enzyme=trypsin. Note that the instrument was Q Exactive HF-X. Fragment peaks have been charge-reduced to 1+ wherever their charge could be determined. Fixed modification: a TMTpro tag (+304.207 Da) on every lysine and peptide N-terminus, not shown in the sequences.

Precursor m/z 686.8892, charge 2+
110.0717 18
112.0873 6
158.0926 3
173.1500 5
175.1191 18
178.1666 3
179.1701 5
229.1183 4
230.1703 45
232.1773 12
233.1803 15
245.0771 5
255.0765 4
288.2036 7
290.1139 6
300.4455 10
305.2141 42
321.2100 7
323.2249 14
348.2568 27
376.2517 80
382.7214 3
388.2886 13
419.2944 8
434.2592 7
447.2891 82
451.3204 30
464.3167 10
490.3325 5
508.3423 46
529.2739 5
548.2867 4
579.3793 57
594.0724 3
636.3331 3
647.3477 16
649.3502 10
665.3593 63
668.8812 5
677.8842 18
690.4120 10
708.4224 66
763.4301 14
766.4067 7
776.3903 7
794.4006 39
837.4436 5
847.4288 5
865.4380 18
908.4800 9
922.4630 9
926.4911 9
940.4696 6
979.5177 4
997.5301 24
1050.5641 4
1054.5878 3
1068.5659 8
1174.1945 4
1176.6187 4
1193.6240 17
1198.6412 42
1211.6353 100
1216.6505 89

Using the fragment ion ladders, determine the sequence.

The precursor at m/z 686.8892, charge 2+, has a neutral mass of 1371.764 Da.

Take water plus a proton (19.018) as the start and read the y series from the C-terminus:
y1 451.3204: +432.3026 = K(+304.21)
y2 508.3423: +57.0219 = G
y3 579.3793: +71.0370 = A
y4 708.4224: +129.0431 = E
y 926.4911: +218.0687 = possibly A + M(+15.99), or M + S
y 997.5301: +71.0390 = A
Taking the last y ion from MH+ leaves 375.24 = A with the terminal +304.21

b-ion series, N-terminus onward, starting at 1.007 (a proton):
b1 376.2517: +375.2444 = A with the terminal +304.21
b2 447.2891: +71.0374 = A
b 665.3593: +218.0702 = possibly A + M(+15.99), or M + S
b 794.4006: +129.0413 = E
b 865.4380: +71.0374 = A
b 922.4630: +57.0250 = G
Remaining mass between the last b ion and MH+ - H2O: 432.30 = K(+304.21)

Partial sequence: AA<218.0702>EAGK.

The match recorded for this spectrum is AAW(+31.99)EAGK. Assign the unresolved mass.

W(+31.99) accounts for the 218.0702 gap (calc. 218.069).
The whole peptide comes to 1371.764 Da, against 1371.764 measured.

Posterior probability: 0.90
Matched peaks: int(AW(+31.99)) (290.1139); cleaved tag (305.2141); a1+ (348.2568); b1+ (376.2517); a2+ (419.2944); b2+ (447.2891); y1+ (451.3204); y2-H2O+ (490.3325); y2+ (508.3423); y3+ (579.3793); b3-H2O+ (647.3477); b3+ (665.3593); parent-H2O++ (677.8842); y4-H2O+ (690.4120); y4+ (708.4224); a4+ (766.4067); b4-H2O+ (776.3903); b4+ (794.4006); a5+ (837.4436); b5-H2O+ (847.4288); b5+ (865.4380); y5-H2O+ (908.4800); b6+ (922.4630); y5+ (926.4911); y6-H2O+ (979.5177); y6+ (997.5301)